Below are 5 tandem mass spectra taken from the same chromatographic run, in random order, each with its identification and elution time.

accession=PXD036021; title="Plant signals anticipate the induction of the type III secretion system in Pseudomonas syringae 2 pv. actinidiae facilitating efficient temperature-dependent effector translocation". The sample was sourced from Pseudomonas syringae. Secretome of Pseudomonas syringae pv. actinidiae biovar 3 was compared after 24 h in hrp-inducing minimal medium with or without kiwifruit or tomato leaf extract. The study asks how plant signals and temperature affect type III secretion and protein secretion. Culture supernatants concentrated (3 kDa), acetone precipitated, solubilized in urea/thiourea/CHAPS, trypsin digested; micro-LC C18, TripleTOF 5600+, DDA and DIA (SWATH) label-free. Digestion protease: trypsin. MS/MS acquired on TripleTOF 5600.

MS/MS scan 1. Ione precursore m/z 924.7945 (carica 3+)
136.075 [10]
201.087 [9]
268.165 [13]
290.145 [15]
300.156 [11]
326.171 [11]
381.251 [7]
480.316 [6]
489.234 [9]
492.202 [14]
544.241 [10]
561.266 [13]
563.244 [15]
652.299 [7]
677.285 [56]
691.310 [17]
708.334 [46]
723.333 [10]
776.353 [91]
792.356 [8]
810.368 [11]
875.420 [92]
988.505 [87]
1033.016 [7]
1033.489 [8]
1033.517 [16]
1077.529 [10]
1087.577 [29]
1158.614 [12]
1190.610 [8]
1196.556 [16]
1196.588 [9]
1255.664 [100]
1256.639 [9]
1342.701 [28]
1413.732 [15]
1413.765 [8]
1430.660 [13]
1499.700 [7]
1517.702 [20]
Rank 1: AEVFNFPVEYYASPAVIVVNASDDR
ID confidence: near certain, 99%
Annotated peaks:
290.15	y2
492.20	y4
563.24	y5
677.29	y6
776.35	y7
875.42	y8
988.51	y9
1087.58	y10
1158.61	y11
1255.66	y12
1342.70	y13
1413.73	y14
1033.02	y19^2
201.09	b2
300.16	b3
561.27	b5
708.33	b6
1033.49	b9
1196.56	b10
1430.66	b12
1517.70	b13
544.24	b5-NH3
691.31	b6-NH3
1499.70	b13-H2O
268.17	int. PAV
326.17	int. PVE
381.25	int. PAVI
480.32	int. PAVIV
489.23	int. PVEY
652.30	int. PVEYY
723.33	int. PVEYYA
136.08	imm(Y)
1033.52	y19^2 isotope
Recorded at 20.9 min

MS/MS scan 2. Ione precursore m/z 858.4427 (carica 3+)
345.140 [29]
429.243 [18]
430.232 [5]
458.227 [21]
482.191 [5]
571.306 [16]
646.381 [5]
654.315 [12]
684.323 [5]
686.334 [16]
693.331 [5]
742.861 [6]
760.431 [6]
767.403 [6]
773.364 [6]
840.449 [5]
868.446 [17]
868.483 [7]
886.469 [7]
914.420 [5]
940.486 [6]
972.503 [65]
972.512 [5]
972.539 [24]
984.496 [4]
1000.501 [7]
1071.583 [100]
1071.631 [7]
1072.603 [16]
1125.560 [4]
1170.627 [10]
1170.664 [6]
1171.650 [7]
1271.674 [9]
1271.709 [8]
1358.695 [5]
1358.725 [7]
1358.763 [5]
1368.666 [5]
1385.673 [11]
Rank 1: TDQILDSINSQSTVVDPNSGTLLR
ID confidence: near certain, 99%
Annotated peaks:
646.38	y6
760.43	y7
429.24	y8^2
972.51	y9
1071.58	y10
1170.66	y11
1271.71	y12
1358.73	y13
345.14	b3
458.23	b4
571.31	b5
686.33	b6
773.36	b7
886.47	b8
1000.50	b9
840.45	y8-NH3
1170.63	y22-NH3^2
868.45	b8-H2O
1385.67	b13-H2O
430.23	a4
972.50	a9
Recorded at 16.3 min

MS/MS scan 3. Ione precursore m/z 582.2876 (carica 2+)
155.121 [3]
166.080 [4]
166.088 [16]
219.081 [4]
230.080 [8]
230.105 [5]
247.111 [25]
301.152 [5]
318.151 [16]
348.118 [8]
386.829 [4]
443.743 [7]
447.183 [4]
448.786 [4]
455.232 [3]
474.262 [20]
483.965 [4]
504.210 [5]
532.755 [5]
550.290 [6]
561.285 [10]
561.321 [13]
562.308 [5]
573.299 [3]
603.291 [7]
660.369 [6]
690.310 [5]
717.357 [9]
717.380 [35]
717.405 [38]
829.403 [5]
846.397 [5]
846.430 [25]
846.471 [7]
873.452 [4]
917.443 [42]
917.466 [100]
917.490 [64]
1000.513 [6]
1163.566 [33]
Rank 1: VM(ox)AEGVSPTTR
ID confidence: near certain, 99%
Annotated peaks:
474.26	y4
660.37	y6
717.38	y7
846.43	y8
917.47	y9
532.76	y10^2
247.11	b2
318.15	b3
447.18	b4
504.21	b5
603.29	b6
690.31	b7
829.40	y8-NH3
550.29	precursor-CH4SO^2
1163.57	precursor
219.08	int. M(ox)A
Recorded at 6.1 min

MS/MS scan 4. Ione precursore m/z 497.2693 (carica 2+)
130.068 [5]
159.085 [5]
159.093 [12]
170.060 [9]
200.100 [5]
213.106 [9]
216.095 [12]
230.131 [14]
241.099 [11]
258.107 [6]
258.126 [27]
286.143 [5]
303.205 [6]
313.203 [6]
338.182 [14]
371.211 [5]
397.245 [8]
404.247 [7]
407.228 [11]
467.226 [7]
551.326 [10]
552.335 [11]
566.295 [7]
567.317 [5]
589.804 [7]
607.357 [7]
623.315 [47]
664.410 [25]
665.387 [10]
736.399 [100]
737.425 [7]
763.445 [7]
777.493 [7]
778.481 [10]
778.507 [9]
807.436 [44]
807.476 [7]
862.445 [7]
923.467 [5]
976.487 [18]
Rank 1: WALGVEYR
ID confidence: very likely, 90%
Annotated peaks:
338.18	y2
467.23	y3
566.30	y4
623.32	y5
736.40	y6
807.44	y7
258.13	b2
371.21	b3
230.13	a2
159.09	imm(W)
Recorded at 12.8 min

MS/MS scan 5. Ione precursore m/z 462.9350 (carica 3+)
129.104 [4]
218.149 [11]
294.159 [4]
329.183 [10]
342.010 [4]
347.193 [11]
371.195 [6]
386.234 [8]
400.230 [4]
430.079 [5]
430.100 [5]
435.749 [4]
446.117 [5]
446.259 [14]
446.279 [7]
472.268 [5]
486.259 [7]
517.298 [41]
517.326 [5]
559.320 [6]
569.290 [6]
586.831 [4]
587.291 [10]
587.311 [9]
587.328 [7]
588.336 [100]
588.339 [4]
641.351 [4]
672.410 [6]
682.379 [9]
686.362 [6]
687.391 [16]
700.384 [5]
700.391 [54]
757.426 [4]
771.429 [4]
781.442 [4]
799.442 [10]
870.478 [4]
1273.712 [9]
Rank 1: ITKEDIVAAVEAK
ID confidence: near certain, 99%
Annotated peaks:
218.15	y2
347.19	y3
446.26	y4
517.30	y5
588.34	y6
687.39	y7
586.83	y11^2
1273.71	y12
472.27	b4
587.31	b5
294.16	b5^2
700.39	b6
799.44	b7
400.23	b7^2
870.48	b8
435.75	b8^2
329.18	y3-H2O
569.29	b5-H2O
682.38	b6-H2O
781.44	b7-H2O
Recorded at 12.0 min